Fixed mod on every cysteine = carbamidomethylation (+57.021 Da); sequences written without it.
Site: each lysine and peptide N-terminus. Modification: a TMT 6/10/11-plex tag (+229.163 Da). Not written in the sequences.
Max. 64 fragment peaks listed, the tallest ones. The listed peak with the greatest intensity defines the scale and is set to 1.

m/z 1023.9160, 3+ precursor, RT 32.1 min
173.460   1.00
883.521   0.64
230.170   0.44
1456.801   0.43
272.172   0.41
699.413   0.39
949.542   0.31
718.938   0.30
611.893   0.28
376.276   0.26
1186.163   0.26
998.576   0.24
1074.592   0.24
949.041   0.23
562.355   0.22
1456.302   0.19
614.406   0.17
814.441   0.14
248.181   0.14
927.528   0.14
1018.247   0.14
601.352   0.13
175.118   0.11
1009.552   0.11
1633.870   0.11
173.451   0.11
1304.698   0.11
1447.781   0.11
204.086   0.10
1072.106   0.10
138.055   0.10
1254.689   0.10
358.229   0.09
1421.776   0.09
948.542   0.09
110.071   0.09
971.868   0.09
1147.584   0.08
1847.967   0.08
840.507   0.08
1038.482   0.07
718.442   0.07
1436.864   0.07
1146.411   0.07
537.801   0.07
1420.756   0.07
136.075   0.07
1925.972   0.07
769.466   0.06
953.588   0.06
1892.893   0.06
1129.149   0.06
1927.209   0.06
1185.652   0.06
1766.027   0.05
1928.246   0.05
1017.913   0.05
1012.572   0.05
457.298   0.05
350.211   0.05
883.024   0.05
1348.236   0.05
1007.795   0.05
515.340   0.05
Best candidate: KKYDVDTLDMVFLDHWK
Confidence: almost certain
PTMs: only the fixed ones
Theoretical neutral mass: 3068.7180 Da
Mass error: +2.6 ppm
Matched intensity: 53%
Cleavages seen: 11 of 16
From protein: Catechol O-methyltransferase (COMT, P21964)
Position in protein: 178-194
Precursor neutral mass: 3068.726 Da
Order not shown by the fragments: K1-D4, V5-D6, L8-D9
Peak labels:
376.276 → y1
562.355 → y2
699.413 → y3
350.211 → y3++
814.441 → y4
927.528 → y5
1074.592 → y6
537.801 → y6++
1304.698 → y8
1633.870 → y11
1847.967 → y13
611.893 → b4++
1436.864 → b6
718.938 → b6++
769.466 → b7++
1766.027 → b9
883.521 → b9++
949.041 → b10++
998.576 → b11++
1072.106 → b12++
1186.163 → b14++
1254.689 → b15++
1017.913 → precursor-H2O+++
1018.247 → precursor-NH3+++
110.071 → H immonium
136.075 → Y immonium
230.170 → intact tag
949.542 → b10++ isotope

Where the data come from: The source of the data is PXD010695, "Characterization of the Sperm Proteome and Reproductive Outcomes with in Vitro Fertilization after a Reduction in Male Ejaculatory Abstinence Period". Taxon: Homo sapiens. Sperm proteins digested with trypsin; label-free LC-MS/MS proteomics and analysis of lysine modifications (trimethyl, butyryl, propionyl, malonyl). Experimental condition: material: sperm from semen; clinical group: normal. The peptides result from digestion with trypsin. Measured on Orbitrap Fusion (HCD).